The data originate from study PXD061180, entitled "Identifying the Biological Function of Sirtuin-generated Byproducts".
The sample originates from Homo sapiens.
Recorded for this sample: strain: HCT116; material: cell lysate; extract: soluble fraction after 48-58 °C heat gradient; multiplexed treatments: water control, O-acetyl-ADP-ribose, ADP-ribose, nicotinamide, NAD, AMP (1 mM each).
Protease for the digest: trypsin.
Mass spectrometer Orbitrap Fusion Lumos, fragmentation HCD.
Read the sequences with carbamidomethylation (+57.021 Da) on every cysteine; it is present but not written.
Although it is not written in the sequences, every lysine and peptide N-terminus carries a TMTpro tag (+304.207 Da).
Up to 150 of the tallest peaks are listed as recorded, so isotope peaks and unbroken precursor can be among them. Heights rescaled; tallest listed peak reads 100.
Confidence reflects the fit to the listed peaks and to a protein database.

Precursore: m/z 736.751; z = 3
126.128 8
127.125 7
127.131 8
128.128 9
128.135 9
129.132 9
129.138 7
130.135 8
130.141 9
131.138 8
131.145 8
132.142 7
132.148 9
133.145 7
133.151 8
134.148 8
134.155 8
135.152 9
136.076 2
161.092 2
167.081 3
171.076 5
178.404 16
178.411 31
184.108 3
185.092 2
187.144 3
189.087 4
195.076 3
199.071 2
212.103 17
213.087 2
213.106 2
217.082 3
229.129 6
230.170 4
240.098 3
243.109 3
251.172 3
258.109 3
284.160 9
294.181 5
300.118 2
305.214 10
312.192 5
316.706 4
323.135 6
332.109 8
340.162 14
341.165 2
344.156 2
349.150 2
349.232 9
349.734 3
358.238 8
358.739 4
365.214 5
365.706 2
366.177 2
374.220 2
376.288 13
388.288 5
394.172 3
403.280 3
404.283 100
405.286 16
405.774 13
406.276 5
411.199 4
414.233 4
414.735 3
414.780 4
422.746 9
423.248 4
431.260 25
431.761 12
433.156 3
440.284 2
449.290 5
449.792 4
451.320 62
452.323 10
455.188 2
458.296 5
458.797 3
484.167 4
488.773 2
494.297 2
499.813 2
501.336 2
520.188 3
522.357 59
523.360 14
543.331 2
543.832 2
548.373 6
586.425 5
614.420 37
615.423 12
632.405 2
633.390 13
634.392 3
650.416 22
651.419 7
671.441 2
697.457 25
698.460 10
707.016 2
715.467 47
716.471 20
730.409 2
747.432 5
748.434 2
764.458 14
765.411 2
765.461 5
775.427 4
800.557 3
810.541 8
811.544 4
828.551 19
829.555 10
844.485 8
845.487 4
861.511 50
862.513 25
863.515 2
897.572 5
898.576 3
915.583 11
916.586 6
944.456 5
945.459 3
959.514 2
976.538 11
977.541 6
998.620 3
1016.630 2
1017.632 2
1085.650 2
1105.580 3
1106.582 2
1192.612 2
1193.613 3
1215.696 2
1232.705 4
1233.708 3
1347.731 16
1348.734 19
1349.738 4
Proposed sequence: VPITISTSEDPNQAK
Confidence: confident, 99%
Modifications: only the fixed ones; Matched intensity: 81%; Bond coverage: 14 of 14; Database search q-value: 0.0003; Neutral mass: 2207.231 Da; Specificity: one end was not made by the enzyme
Annotation: y1 = 451.320; y2 = 522.357; y3 = 650.416; y4 = 764.458; y5 = 861.511; y5++ = 431.260; y6 = 976.538; y6++ = 488.773; y7 = 1105.580; y8 = 1192.612; b1 = 404.283; b2 = 501.336; b3 = 614.420; b4 = 715.467; b5 = 828.551; b6 = 915.583; b7 = 1016.630; b9 = 1232.705; b10 = 1347.731; y3-H2O = 632.405; y3-NH3 = 633.390; y4-NH3 = 747.432; y4-NH3++ = 374.220; y5-NH3 = 844.485; y5-NH3++ = 422.746; y6-NH3 = 959.514; b4-H2O = 697.457; b5-H2O = 810.541; b6-H2O = 897.572; b7-H2O = 998.620; b8-H2O = 1085.650; a1 = 376.288; a3 = 586.425; a5 = 800.557; internal ST-CO = 161.092; internal ST-H2O = 171.076; internal PN-CO = 184.108; internal DP-CO = 185.092; internal ST = 189.087; internal SE-H2O = 199.071; internal PN = 212.103; internal DP = 213.087; internal SE = 217.082; internal NQ = 243.109; internal PIT-H2O = 294.181; internal PIT = 312.192; internal SED = 332.109; internal PNQ = 340.162; internal PNQA = 411.199; internal TSED = 433.156; internal DPNQ = 455.188; tag ion = 305.214; reporter = 126.128; reporter = 127.125; reporter = 127.131; reporter = 128.128; reporter = 128.135; reporter = 129.132; reporter = 129.138; reporter = 130.135; reporter = 130.141; reporter = 131.138; reporter = 131.145; reporter = 132.142; reporter = 132.148; reporter = 133.145; reporter = 133.151; reporter = 134.148; reporter = 134.155; reporter = 135.152; internal PN iso1 = 213.106; internal PNQ iso1 = 341.165; b1 iso1 = 405.286; y5-NH3++ iso1 = 423.248; y5++ iso1 = 431.761; y1 iso1 = 452.323; y2 iso1 = 523.360; b3 iso1 = 615.423; y3-NH3 iso1 = 634.392; y3 iso1 = 651.419; b4-H2O iso1 = 698.460; b4 iso1 = 716.471; y4-NH3 iso1 = 748.434; y4 iso1 = 765.461; b5-H2O iso1 = 811.544; b5 iso1 = 829.555; y5-NH3 iso1 = 845.487; y5 iso1 = 862.513; y5 iso2 = 863.515; b6-H2O iso1 = 898.576; b6 iso1 = 916.586; y6 iso1 = 977.541; b7 iso1 = 1017.632; y7 iso1 = 1106.582; b9 iso1 = 1233.708; b10 iso1 = 1348.734; b10 iso2 = 1349.738